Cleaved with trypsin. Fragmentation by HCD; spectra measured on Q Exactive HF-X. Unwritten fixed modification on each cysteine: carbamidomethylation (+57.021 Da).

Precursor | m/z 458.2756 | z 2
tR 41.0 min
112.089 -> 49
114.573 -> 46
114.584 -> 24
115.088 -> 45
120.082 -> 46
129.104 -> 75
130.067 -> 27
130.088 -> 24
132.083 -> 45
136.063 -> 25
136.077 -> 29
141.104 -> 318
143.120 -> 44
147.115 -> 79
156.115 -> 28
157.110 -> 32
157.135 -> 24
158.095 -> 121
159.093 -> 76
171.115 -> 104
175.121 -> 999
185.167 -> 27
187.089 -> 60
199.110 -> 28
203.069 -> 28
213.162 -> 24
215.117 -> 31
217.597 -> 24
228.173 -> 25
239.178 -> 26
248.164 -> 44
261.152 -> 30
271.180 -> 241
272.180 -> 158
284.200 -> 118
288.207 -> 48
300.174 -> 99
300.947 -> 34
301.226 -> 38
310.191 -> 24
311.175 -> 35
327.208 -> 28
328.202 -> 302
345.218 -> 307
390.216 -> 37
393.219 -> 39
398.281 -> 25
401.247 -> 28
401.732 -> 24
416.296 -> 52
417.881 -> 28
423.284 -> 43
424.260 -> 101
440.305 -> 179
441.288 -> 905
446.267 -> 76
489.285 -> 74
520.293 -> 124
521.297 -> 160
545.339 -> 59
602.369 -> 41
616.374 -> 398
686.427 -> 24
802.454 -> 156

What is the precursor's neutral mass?
914.537 Da; that is (m/z − 1.00728) times 2.

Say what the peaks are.
| m/z | ion |
|---|---|
| 129.104 | y1-18 |
| 130.088 | y1-17 |
| 147.115 | y1 |
| 159.093 | imm W |
| 248.164 | y2 |
| 272.180 | a2 |
| 300.174 | b2 |
| 327.208 | y3-18 |
| 345.218 | y3 |
| 393.219 | y7-17^2 |
| 401.732 | y7^2 |
| 446.267 | y4 |
| 545.339 | y5 |
| 616.374 | y6 |
| 802.454 | y7 |

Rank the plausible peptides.
IWAVTPTK (very strong)

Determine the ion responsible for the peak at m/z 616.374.
That's y6 at m/z 616.374, in other words the last 6 residues (AVTPTK), charge 1+.